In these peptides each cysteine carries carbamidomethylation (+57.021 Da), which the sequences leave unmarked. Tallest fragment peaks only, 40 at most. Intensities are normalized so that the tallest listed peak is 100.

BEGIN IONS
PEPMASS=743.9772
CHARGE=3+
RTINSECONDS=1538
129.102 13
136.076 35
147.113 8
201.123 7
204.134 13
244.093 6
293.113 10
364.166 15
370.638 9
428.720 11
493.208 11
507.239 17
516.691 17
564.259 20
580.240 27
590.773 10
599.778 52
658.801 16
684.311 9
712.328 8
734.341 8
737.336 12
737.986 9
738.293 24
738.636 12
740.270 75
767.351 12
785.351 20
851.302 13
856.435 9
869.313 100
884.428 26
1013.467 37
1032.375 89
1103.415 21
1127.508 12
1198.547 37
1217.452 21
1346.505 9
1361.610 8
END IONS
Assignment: YNRSYTVENAYECSECGK, almost certain, 99%
Modified residues: only the fixed ones; Chemical formula: C92H136N26O35S2; Calculated monoisotopic mass: 2228.9103 Da; Error: -0.2 ppm; Neutral mass: 2228.910 Da; Residues the ladder does not order: Y1-Y5
Identified fragments: 147.113 = y1 | 204.134 = y2 | 364.166 = y3 | 493.208 = y4 | 580.240 = y5 | 740.270 = y6 | 370.638 = y6^2 | 869.313 = y7 | 1032.375 = y8 | 516.691 = y8^2 | 1103.415 = y9 | 1217.452 = y10 | 1346.505 = y11 | 684.311 = b5 | 785.351 = b6 | 884.428 = b7 | 1013.467 = b8 | 507.239 = b8^2 | 1127.508 = b9 | 564.259 = b9^2 | 1198.547 = b10 | 599.778 = b10^2 | 1361.610 = b11 | 129.102 = y1-18 | 851.302 = y7-18 | 767.351 = b6-18 | 590.773 = b10-18^2 | 856.435 = a7 | 201.123 = int. TV | 244.093 = int. EN | 293.113 = int. YE | 136.076 = immonium Y

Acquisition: Sample details: run type: standard. Precursor fragmentation: HCD. The peptides are synthetic standards.